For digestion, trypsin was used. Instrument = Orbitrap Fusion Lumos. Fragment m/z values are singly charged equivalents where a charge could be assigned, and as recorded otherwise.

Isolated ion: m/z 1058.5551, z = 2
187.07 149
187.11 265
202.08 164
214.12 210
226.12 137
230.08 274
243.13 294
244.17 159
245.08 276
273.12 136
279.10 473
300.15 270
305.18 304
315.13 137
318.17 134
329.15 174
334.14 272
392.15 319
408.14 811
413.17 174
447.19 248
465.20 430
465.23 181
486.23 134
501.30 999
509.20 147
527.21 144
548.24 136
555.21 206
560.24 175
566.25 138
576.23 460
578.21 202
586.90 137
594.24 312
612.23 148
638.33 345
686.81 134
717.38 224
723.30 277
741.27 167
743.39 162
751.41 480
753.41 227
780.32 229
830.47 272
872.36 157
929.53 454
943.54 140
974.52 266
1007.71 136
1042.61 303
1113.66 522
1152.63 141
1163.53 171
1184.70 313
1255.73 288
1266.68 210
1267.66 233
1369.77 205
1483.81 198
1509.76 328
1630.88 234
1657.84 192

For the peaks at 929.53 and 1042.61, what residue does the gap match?
The gap is 113.08, which matches leucine or isoleucine (L/I), residue mass 113.08.

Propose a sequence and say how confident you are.
NVSNAFNNAAAIVITDPVTGK - 99%

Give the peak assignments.
y_2-NH3 = 187.11; b_2 = 214.12; internal SNA = 273.12; y_3 = 305.18; b_5 = 486.23; y_5 = 501.30; y_7 = 717.38; y_8 = 830.47; y_9 = 929.53; y_10 = 1042.61; y_11 = 1113.66; y_12 = 1184.70; y_13 = 1255.73; y_14 = 1369.77; y_15 = 1483.81; y_16 = 1630.88

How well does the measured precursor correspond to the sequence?
Compared with the calculated m/z (1058.5553), the error amounts to -0.2 ppm.

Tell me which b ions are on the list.
b2 and b5.